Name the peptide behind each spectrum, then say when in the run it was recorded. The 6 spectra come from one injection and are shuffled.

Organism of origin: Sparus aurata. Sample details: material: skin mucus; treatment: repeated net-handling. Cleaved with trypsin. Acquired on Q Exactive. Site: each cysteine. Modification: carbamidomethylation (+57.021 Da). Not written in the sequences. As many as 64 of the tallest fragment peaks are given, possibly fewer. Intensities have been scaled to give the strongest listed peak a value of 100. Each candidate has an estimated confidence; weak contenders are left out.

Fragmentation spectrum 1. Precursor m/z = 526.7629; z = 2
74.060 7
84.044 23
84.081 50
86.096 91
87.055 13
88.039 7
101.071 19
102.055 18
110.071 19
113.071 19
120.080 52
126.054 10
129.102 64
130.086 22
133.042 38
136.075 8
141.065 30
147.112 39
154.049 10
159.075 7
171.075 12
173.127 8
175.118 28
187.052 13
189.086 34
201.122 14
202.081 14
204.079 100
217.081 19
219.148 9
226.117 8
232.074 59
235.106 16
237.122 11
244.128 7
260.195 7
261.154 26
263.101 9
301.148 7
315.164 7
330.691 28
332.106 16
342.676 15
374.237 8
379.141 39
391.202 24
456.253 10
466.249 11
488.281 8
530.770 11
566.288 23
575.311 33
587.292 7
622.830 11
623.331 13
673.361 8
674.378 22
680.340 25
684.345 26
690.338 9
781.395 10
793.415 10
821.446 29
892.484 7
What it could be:
1) CAFVSNLNK (very strong, 99%)
Fragment annotation:
immonium K-NH3: 84.081
immonium L/I: 86.096
immonium N: 87.055
immonium F: 120.080
y1-H2O+: 129.102
y1-NH3+: 130.086
a1+: 133.042
y1+: 147.112
int(SN): 202.081
a2+: 204.079
b2+: 232.074
y2-NH3+: 244.128
y2+: 261.154
int(VSN): 301.148
int(SNL): 315.164
y3+: 374.237
b3+: 379.141
y4+: 488.281
y5+: 575.311
y6+: 674.378
y7+: 821.446
y8+: 892.484
Recorded at 43.0 min

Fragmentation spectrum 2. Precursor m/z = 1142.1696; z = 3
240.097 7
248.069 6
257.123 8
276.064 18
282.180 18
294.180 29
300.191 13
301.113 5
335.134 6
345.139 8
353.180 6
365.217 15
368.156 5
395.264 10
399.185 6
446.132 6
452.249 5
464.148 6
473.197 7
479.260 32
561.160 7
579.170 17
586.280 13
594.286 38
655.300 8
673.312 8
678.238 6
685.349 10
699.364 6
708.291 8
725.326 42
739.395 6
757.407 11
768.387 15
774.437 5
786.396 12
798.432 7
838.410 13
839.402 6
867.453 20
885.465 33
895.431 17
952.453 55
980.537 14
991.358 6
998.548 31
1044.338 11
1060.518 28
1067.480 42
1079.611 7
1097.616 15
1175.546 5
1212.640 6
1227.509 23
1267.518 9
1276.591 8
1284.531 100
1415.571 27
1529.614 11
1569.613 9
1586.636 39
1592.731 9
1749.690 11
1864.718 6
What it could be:
1) LVSLSEQQLVDCSTDYGNMGCDGGLMDNAFK (very strong, 99%)
Fragment annotation:
int(CS): 248.069
int(QQ): 257.123
int(DC): 276.064
b3-H2O+: 282.180
y2+: 294.180
b3+: 300.191
int(DNA): 301.113
int(YGN): 335.134
int(SEQ): 345.139
y3+: 365.217
b4-H2O+: 395.264
int(SEQQ): 473.197
y4+: 479.260
y5+: 594.286
y13++: 708.291
y6+: 725.326
b7-H2O+: 739.395
b7+: 757.407
y7+: 838.410
b8-H2O+: 867.453
b8+: 885.465
y8+: 895.431
y9+: 952.453
b9-H2O+: 980.537
b9+: 998.548
y10+: 1067.480
b10-H2O+: 1079.611
b10+: 1097.616
b11+: 1212.640
y11+: 1227.509
y12+: 1284.531
y13+: 1415.571
y14+: 1529.614
y15-NH3+: 1569.613
y15+: 1586.636
y16+: 1749.690
y17+: 1864.718
Recorded at 142.0 min

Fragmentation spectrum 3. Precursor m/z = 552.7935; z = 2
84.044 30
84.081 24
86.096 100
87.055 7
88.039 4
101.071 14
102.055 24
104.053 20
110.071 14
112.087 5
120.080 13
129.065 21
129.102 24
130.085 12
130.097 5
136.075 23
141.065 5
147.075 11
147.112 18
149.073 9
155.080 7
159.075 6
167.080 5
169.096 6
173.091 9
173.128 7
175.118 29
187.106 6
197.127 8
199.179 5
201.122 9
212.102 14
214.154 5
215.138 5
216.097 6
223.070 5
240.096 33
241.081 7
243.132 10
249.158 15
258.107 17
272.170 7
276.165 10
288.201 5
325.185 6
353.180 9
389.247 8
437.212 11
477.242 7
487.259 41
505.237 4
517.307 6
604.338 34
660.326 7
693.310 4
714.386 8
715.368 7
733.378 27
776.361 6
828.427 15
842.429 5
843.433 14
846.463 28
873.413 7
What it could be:
1) IYNNIPAGSR (strong, 95%)
Fragment annotation:
immonium L/I: 86.096
immonium N: 87.055
immonium R-NH3: 112.087
immonium Y: 136.075
y1+: 175.118
int(AGS): 216.097
a2+: 249.158
int(NIP): 325.185
a4+: 477.242
y5+: 487.259
b4+: 505.237
y7+: 714.386
b6+: 715.368
y8+: 828.427
b8+: 843.433
Looks chimeric with: EQLESQITR (2+, m/z 552.29): b2+ 258.107, y2+ 276.165, y3+ 389.247, y4+ 517.307, y5+ 604.338, y6+ 733.378, y7+ 846.463
Recorded at 32.3 min

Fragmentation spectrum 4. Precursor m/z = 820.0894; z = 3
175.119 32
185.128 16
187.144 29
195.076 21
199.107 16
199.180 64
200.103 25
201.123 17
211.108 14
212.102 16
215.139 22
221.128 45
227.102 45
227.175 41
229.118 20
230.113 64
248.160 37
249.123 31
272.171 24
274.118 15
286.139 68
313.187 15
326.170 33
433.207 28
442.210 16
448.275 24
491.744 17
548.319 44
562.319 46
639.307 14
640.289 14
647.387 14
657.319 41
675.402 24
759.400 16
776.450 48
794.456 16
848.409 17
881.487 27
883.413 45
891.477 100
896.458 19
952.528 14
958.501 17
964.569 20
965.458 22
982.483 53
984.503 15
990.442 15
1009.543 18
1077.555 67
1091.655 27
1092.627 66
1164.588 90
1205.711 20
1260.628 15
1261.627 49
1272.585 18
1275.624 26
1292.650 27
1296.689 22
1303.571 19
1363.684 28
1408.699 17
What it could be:
1) LLNDSNPEVLAQSWDTINSITK (very strong, 99%)
Fragment annotation:
int(LA): 185.128
int(PE-CO): 199.107
a2+: 199.180
int(AQ): 200.103
int(SI): 201.123
int(EV-H2O): 211.108
int(NP): 212.102
int(PE): 227.102
b2+: 227.175
int(EV): 229.118
y2+: 248.160
int(SW): 274.118
int(LAQ): 313.187
int(PEV): 326.170
y4+: 448.275
y5+: 562.319
b6-H2O+: 639.307
b6-NH3+: 640.289
b6+: 657.319
y6+: 675.402
y7+: 776.450
b8+: 883.413
y8+: 891.477
b9-NH3+: 965.458
b9+: 982.483
y9+: 1077.555
y10+: 1164.588
y11-NH3+: 1275.624
y11+: 1292.650
y12+: 1363.684
Looks chimeric with: TLTDAHQLNYDPHNPFDLCAASFVPLYR (4+, m/z 819.65): y1+ 175.119, b2+ 215.139, y4+ 548.319, y5+ 647.387, y6+ 794.456, y7+ 881.487, y8+ 952.528, b11+ 1272.585
Recorded at 143.5 min

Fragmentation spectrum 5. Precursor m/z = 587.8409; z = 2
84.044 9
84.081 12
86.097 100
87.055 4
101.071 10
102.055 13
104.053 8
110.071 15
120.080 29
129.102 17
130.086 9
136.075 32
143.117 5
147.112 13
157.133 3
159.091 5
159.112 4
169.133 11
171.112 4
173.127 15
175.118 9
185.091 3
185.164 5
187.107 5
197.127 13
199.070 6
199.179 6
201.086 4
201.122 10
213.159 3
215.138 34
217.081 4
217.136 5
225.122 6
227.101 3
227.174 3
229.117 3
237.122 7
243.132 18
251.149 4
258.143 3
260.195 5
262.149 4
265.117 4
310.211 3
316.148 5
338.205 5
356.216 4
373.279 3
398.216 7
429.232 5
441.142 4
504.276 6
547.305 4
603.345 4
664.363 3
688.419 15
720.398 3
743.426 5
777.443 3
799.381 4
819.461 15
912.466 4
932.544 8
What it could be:
1) ELLMSVELLK (very strong, 99%)
Fragment annotation:
immonium E-H2O: 84.044
immonium K-NH3: 84.081
immonium L/I: 86.097
a1+: 102.055
immonium M: 104.053
y1-H2O+: 129.102
y1-NH3+: 130.086
y1+: 147.112
int(SV-CO): 159.112
int(SV): 187.107
int(LL-CO): 199.179
int(VE-CO): 201.122
a2+: 215.138
b2-H2O+: 225.122
int(LL): 227.174
int(VE): 229.117
b2+: 243.132
y2+: 260.195
int(SVE): 316.148
b3-H2O+: 338.205
b3+: 356.216
y3+: 373.279
int(SVEL): 429.232
y6+: 688.419
y7+: 819.461
y8+: 932.544
Recorded at 128.1 min

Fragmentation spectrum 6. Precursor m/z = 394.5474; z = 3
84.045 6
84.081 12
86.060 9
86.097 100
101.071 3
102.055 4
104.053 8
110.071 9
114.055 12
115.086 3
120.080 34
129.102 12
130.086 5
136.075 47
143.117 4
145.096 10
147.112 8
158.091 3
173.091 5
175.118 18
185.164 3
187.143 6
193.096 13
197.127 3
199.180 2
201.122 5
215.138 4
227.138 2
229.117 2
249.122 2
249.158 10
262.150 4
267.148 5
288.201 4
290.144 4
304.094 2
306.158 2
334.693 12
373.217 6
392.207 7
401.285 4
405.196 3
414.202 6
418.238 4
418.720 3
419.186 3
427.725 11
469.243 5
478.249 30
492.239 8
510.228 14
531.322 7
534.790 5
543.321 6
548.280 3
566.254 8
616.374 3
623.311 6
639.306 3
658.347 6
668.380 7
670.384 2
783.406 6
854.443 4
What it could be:
1) [+42.0106]-AITADHIRDK (very strong, 99%)
Fragment annotation:
immonium K-NH3: 84.081
a1+: 86.060
immonium L/I: 86.097
immonium H: 110.071
b1+: 114.055
y1-H2O+: 129.102
y1-NH3+: 130.086
int(TA-CO): 145.096
y1+: 147.112
int(TA): 173.091
int(IT-CO): 187.143
int(IT-H2O): 197.127
int(IT): 215.138
b2+: 227.138
y5++: 334.693
y6++: 392.207
y3+: 418.238
y7-H2O++: 418.720
y7++: 427.725
y8-H2O++: 469.243
y8++: 478.249
y4+: 531.322
y9++: 534.790
y5+: 668.380
y6+: 783.406
y7+: 854.443
Recorded at 34.0 min